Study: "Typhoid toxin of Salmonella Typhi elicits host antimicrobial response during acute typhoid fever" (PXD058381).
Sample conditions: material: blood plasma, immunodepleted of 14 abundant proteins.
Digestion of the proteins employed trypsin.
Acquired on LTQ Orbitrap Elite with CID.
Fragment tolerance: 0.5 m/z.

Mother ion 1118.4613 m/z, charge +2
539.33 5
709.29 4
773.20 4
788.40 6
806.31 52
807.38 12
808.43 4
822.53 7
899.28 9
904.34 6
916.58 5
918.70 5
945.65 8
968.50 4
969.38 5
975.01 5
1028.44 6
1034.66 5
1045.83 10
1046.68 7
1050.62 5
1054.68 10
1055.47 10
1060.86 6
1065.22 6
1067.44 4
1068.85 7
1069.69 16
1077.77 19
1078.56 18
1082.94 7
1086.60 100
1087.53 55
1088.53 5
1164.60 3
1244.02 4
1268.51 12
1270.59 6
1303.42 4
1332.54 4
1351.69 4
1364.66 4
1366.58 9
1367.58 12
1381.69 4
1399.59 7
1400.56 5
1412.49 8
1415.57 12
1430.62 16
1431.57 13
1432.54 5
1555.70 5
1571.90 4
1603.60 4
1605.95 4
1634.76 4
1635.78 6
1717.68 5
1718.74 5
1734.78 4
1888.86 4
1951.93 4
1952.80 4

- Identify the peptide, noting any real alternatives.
    M(+15.99)HSM(+15.99)NGFMYGNQPGLTMC(+57.02)K	strong
  M(+15.99)HSMNGFM(+15.99)YGNQPGLTMC(+57.02)K	very weak
Localization is not certain.

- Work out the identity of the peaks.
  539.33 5 [y4]
709.29 4 [y6]
773.20 4 [?]
788.40 6 [y7-H2O]
806.31 52 [y7]
807.38 12 [y7 13C]
808.43 4 [?]
822.53 7 [?]
899.28 9 [?]
904.34 6 [?]
916.58 5 [?]
918.70 5 [?]
945.65 8 [?]
968.50 4 [b8]
969.38 5 [?]
975.01 5 [?]
1028.44 6 [?]
1034.66 5 [?]
1045.83 10 [b18++]
1046.68 7 [?]
1050.62 5 [?]
1054.68 10 [?]
1055.47 10 [?]
1060.86 6 [?]
1065.22 6 [?]
1067.44 4 [?]
1068.85 7 [?]
1069.69 16 [?]
1077.77 19 [?]
1078.56 18 [?]
1082.94 7 [?]
1086.60 100 [?]
1087.53 55 [?]
1088.53 5 [?]
1164.60 3 [?]
1244.02 4 [?]
1268.51 12 [y11]
1270.59 6 [?]
1303.42 4 [?]
1332.54 4 [?]
1351.69 4 [?]
1364.66 4 [?]
1366.58 9 [?]
1367.58 12 [?]
1381.69 4 [y12-H2O]
1399.59 7 [y12]
1400.56 5 [y12 13C]
1412.49 8 [b12-H2O]
1415.57 12 [?]
1430.62 16 [b12]
1431.57 13 [b12 13C]
1432.54 5 [?]
1555.70 5 [?]
1571.90 4 [?]
1603.60 4 [y14]
1605.95 4 [?]
1634.76 4 [?]
1635.78 6 [?]
1717.68 5 [y15]
1718.74 5 [y15 13C]
1734.78 4 [?]
1888.86 4 [?]
1951.93 4 [y17]
1952.80 4 [y17 13C]

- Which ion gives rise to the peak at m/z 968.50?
  Assignment for m/z 968.50: b8, i.e. the first 8 residues (MHSMNGFM), charge 1+.

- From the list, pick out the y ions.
  y4, y6, y7, y11, y12, y14, y15 and y17.

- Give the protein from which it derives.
  Ceruloplasmin (CP, P00450), residues 620 to 638.

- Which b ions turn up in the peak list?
  b8, b12 and b18.